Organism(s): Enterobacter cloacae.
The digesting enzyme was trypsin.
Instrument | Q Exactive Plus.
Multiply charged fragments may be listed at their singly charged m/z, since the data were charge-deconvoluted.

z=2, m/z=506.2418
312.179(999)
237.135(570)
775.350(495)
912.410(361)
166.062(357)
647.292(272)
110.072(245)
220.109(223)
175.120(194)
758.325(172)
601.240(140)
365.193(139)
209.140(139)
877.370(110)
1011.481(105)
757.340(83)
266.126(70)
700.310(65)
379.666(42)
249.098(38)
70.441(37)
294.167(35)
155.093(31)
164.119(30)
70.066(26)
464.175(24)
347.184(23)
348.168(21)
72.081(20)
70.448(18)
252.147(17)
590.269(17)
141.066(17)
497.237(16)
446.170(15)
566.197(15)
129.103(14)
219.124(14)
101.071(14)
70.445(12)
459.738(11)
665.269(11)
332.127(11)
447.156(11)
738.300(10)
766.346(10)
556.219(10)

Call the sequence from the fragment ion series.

Precursor m/z = 506.2418, charge = 2+, neutral mass = 1010.469 Da.

y ladder from the C-terminus, baseline water + proton = 19.018:
y1 175.120: +156.102 = R
y2 312.179: +137.059 = H
y4 590.269: +278.090 = a gap (could be D + Y, or F + M, or M + M(+15.99), in either order)
y5 647.292: +57.023 = G
y6 775.350: +128.058 = Q
y7 912.410: +137.060 = H
What remains between the final y ion and the whole peptide (MH+)? 99.07 = V

Take a proton (1.007) as the start and read the b series from the N-terminus:
b2 237.135: +236.128 = a gap (could be H + V, in either order)
b3 365.193: +128.058 = Q
b? 700.310: +335.117 = an unresolved gap
From: last b ion; to: whole peptide (MH+ - H2O); difference: 293.16 = a gap (could be H + R, in either order)

Partial sequence: VHQG[278.090]HR.

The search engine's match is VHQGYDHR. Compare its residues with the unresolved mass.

- YD: calculated 278.090, observed 278.090
The peptide's calculated mass is 1010.468 Da.

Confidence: high, 99%
Fragment ions: imm(V) = 72.081 | imm(Q) = 101.071 | imm(H) = 110.072 | y1 = 175.120 | a2 = 209.140 | b2-H2O = 219.124 | b2 = 237.135 | int HQ = 266.126 | y2-H2O = 294.167 | y2 = 312.179 | b3-H2O = 347.184 | b3-NH3 = 348.168 | b3 = 365.193 | y6-NH3++ = 379.666 | prec-H2O++ = 497.237 | y4 = 590.269 | y5 = 647.292 | b6 = 700.310 | y6-H2O = 757.340 | y6-NH3 = 758.325 | y6 = 775.350 | y7 = 912.410 | prec = 1011.481